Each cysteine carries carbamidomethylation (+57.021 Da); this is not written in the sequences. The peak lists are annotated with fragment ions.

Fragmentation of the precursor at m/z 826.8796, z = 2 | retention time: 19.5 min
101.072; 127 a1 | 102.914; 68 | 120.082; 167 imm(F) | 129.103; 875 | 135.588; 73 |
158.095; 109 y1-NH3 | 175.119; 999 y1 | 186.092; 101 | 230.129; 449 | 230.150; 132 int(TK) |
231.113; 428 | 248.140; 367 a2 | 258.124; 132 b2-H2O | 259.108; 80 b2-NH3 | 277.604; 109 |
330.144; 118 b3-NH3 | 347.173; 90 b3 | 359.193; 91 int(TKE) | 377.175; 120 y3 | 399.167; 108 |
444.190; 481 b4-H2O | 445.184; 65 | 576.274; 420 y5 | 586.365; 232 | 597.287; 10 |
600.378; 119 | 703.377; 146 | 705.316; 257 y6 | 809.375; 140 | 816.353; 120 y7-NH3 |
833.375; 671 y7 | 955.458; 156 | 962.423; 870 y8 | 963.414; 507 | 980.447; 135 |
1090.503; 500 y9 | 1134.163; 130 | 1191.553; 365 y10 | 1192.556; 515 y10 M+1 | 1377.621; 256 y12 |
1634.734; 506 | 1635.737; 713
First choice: QFADTKEQEAQSDR, probability 99%
PTMs: none
Formula: C67H105N21O28
Calculated monoisotopic mass: 1651.7438 Da
Precursor error: +0.5 ppm
Cleavages seen: 10 of 13
Protein: P83100 family protein (HMPREF9195_00864, A0AA87NV34)
Residues: 391-404
Observed mass: 1651.745 Da

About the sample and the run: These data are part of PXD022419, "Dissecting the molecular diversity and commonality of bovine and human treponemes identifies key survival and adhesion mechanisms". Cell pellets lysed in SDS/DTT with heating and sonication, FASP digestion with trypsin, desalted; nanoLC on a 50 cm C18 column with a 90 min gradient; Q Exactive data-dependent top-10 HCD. Sample details: material: cell pellet. Peptides were generated by digestion with trypsin. Acquisition instrument: Q Exactive.